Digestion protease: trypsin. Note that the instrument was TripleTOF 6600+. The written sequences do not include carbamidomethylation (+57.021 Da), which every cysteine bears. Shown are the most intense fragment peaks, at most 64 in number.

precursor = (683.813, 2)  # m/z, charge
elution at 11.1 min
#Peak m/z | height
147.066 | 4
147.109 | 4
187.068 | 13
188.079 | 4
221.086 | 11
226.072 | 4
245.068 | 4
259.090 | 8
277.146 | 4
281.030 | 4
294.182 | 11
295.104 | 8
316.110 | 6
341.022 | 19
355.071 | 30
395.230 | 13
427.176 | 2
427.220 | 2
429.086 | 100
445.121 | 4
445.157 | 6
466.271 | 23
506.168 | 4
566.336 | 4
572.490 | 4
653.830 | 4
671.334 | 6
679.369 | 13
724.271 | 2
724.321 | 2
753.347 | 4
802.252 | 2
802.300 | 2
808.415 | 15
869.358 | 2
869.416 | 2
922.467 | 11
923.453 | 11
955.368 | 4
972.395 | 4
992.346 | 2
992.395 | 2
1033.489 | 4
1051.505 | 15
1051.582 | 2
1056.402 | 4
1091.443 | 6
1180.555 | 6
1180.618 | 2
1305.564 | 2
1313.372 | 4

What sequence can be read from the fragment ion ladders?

From precursor m/z 683.813 and charge 2+, the neutral mass comes to 1365.611 Da.

Series: y; read from: C-terminus; start: water plus a proton (19.018):
y2 294.182: +275.164 = possibly F + K (order not shown)
y3 395.230: +101.048 = T
y4 466.271: +71.041 = A
y6 679.369: +213.098 = possibly N + V (order not shown)
y7 808.415: +129.046 = E
y8 922.467: +114.052 = N
y9 1051.505: +129.038 = E
y10 1180.555: +129.050 = E
Between the last y ion and the whole peptide (MH+): 186.06 = possibly W, or A + D, or E + G (order not shown)

b series from the N-terminal end, starting value H+ (1.007):
b? 316.110: +315.103 = possibly E + W (order not shown)
b? 445.157: +129.047 = E
b? 802.300: +357.143 = an open gap
b? 972.395: +170.095 = possibly A + V, or G + L/I (order not shown)
The gap from the last b ion to the whole peptide (MH+, less water) is 376.21, which corresponds to an open gap

Joining the ladders at b 802.300 and y 679.369: 114.04 = N
Joining the ladders at b 802.300 and y 466.271: 99.06 = V

Putting the steps together: <186.06>EENENVAT<275.164>. This is not a full sequence.

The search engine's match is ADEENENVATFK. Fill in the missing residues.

AD weighs 186.064, for the gap of 186.06.
FK weighs 275.163, for the gap of 275.164.
Peptide mass: 1365.605 Da (calculated).

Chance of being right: 99%
Peak identities:
y2 294.182
y3 395.230
y4 466.271
y6 679.369
y7 808.415
y8 922.467
y9 1051.505
y10 1180.555
b3 316.110
b4 445.157
b7 802.300
b9 972.395
y9-H2O 1033.489
b9-NH3 955.368
b10-NH3 1056.402